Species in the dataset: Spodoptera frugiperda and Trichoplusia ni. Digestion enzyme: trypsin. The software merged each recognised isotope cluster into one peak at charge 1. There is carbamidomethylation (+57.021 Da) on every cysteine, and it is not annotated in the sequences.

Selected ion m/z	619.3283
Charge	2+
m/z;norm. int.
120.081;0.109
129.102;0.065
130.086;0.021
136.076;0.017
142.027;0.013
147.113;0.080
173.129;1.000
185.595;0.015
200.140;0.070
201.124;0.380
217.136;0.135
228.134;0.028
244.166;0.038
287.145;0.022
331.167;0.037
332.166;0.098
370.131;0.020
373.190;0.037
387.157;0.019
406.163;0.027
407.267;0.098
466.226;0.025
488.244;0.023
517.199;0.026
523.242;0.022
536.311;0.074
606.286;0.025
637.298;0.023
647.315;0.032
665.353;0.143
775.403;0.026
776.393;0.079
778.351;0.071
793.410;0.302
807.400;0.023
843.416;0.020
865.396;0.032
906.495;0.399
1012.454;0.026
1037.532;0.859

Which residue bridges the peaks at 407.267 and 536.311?
They sit 129.044 apart, and that matches glutamate (E) (residue mass 129.043).

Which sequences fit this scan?
TVMLQEEFIK
Certainty: secure
Also possible: -

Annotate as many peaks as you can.
  147.113 y1+
  407.267 y3+
  536.311 y4+
  665.353 y5+
  793.410 y6+
  906.495 y7+
  1037.532 y8+
  201.124 b2+
  332.166 b3+
  129.102 y1-H2O+
  130.086 y1-NH3+
  775.403 y6-H2O+
  776.393 y6-NH3+
  173.129 a2+
  373.190 int(MLQ)
  406.163 int(EEF)
  120.081 F immonium

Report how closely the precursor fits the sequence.
Expected m/z 619.3285; deviation -0.3 ppm.

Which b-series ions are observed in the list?
b2 and b3.

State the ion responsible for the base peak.
Peak at m/z 173.129, assigned a2+: the first 2 residues (TV), charge 1+, minus CO.

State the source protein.
type I protein arginine methyltransferase (LOC118277099, A0A2H1V0N7, Spodoptera frugiperda), residues 513 to 522 (not unique: other genes encoding it, 1).